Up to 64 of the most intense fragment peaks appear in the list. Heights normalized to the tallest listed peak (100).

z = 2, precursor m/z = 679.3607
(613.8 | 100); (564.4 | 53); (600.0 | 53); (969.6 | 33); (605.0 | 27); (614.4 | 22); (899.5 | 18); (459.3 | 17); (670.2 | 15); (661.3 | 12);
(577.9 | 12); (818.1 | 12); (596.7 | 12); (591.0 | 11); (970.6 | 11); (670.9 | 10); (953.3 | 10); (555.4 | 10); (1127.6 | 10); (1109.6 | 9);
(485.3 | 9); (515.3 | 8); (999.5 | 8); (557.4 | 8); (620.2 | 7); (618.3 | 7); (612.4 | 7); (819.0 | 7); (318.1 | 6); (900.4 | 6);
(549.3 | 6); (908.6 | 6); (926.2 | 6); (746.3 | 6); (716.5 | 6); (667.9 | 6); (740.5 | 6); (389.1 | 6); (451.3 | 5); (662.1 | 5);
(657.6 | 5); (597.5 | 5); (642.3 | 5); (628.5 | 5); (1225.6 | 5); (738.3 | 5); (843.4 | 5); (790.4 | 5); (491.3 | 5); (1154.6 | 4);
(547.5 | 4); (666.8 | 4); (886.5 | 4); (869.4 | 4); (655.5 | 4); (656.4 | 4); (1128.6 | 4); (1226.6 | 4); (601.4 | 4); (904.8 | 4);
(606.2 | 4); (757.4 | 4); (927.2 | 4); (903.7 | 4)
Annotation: y5 = 601.4; y6 = 716.5; y9 = 969.6; y9++ = 485.3; b3 = 318.1; b4 = 389.1; b7 = 642.3; b8 = 757.4; b11 = 1127.6; b11++ = 564.4; b10-H2O = 953.3; b11-H2O = 1109.6; a6 = 515.3; y12-H2O++ or b12-H2O++ = 605.0; y12++ or b12++ = 613.8; precursor-H2O++ = 670.2; y9 13C = 970.6; b11 13C = 1128.6
ID: MDAAPGVDLTRVL (80%); alternatively another sequence or form (20%)

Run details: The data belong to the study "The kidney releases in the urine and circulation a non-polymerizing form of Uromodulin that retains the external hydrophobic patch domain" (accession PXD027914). Taxon: Homo sapiens. Conditions of this sample: method: Orbitrap Fusion Lumos, chymotrypsin digest, CID. Digestion was done with chymotrypsin. Fragmentation = CID. Expect fragment mass errors of up to 0.5 m/z.